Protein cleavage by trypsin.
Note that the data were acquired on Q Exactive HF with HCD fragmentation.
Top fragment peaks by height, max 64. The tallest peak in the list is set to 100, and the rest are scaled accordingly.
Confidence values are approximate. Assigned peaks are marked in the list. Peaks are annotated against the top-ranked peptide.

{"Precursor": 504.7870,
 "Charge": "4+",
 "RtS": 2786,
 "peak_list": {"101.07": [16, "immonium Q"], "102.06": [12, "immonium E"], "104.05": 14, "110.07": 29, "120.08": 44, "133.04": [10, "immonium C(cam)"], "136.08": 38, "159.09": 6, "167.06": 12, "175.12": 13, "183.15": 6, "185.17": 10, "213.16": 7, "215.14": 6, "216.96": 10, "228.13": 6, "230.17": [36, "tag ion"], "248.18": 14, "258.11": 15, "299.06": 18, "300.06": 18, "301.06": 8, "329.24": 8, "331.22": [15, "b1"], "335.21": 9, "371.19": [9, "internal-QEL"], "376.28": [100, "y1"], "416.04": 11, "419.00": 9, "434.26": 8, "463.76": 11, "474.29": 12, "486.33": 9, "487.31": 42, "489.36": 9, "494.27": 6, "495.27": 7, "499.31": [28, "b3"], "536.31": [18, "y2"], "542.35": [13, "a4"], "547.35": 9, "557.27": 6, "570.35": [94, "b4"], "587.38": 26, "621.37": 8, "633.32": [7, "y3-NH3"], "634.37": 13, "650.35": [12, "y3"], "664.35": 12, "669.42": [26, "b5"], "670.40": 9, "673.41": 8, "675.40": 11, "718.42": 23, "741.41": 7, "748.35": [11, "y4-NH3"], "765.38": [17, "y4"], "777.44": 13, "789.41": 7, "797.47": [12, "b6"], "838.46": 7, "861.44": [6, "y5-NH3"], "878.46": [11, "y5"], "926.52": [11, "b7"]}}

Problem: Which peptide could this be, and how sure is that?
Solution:
  [TMT6plex]-TPAAVQELVLDNC[Carbamidomethyl]K[TMT6plex]: high, 99%

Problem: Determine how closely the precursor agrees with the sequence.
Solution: Theoretical m/z 504.7855; mass error +3.1 ppm.

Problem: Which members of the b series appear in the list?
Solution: b1, b3, b4, b5, b6 and b7.